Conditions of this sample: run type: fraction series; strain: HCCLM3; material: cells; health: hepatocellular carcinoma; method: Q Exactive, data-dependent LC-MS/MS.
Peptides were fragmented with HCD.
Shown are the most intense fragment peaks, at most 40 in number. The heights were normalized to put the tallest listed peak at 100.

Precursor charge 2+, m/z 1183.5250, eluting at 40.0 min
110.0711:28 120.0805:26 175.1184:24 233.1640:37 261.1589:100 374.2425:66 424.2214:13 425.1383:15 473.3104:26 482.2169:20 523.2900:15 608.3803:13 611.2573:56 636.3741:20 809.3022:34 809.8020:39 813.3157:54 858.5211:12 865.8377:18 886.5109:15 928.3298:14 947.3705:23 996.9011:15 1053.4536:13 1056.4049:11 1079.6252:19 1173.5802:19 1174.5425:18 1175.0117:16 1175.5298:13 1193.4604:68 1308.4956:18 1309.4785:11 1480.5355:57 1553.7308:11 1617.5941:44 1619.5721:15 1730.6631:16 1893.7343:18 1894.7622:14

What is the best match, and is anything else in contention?
FLLVYLHGDDHQDSDEFC[Carbamidomethyl]R [very strong, 99%]

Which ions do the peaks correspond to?
110.0711 imm. H | 120.0805 imm. F | 175.1184 y1+ | 233.1640 a2+ | 261.1589 b2+ | 374.2425 b3+ | 425.1383 internal HGDD | 473.3104 b4+ | 482.2169 y3+ | 608.3803 a5+ | 611.2573 y4+ | 636.3741 b5+ | 809.3022 y13++ | 809.8020 y13++ 13C | 813.3157 y6+ | 858.5211 a7+ | 865.8377 y14++ | 886.5109 b7+ | 947.3705 y15++ | 996.9011 y16++ | 1053.4536 y17++ | 1056.4049 y8+ | 1173.5802 b10+ | 1175.0117 p-NH3++ | 1193.4604 y9+ | 1308.4956 y10+ | 1480.5355 y12+ | 1553.7308 b13+ | 1617.5941 y13+ | 1730.6631 y14+ | 1893.7343 y15+

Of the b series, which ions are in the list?
b2, b3, b4, b5, b7, b10 and b13.